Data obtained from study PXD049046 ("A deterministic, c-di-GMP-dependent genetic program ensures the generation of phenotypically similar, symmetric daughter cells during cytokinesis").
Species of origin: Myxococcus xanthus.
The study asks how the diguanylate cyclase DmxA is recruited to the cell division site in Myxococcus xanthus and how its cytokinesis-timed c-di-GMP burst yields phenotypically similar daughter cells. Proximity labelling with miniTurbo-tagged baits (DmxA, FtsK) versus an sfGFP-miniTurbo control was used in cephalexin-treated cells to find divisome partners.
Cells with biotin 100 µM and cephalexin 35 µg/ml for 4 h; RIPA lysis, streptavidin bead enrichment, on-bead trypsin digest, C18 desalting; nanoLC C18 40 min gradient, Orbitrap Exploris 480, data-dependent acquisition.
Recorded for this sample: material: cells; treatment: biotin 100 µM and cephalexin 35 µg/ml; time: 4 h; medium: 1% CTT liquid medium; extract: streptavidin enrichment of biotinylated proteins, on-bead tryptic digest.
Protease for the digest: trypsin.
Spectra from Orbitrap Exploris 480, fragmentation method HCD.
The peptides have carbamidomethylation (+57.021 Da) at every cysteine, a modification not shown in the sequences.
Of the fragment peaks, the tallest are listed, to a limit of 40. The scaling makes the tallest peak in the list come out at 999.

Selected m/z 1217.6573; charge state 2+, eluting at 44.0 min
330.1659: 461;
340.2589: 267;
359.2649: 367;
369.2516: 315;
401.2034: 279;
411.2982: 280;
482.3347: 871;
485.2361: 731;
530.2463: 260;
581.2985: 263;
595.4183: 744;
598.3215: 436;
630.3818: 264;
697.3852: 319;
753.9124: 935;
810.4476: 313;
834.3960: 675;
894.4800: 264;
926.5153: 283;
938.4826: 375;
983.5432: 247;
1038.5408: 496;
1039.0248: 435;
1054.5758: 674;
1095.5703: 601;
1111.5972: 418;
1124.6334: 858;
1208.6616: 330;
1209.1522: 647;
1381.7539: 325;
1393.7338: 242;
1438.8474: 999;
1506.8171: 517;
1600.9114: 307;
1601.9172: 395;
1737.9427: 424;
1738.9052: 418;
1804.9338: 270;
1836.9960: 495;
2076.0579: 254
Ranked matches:
- LLLAALSEDGAGPANLLEATLDVPA | 0.99
Formula: C108H180N26O37
Matched intensity: 36%
Backbone bonds with an ion: 12 of 24
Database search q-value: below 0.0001
Protein match: Uncharacterized protein (BHS09_01845, A0AAE6FVC5)
Order taken from the database: S7-D9, A14-N15, L17-L21, D22-A25
Labelled peaks: b5 482.3347; b6 595.4183; b11 1054.5758; precursor-NH3^2+ 1209.1522; b16 1506.8171; internal LSE 330.1659; b12 1111.5972; b13 1208.6616; internal LLAA 369.2516; b9 926.5153; b4 411.2982; y4 401.2034; b3 340.2589; b10 983.5432; b15 1393.7338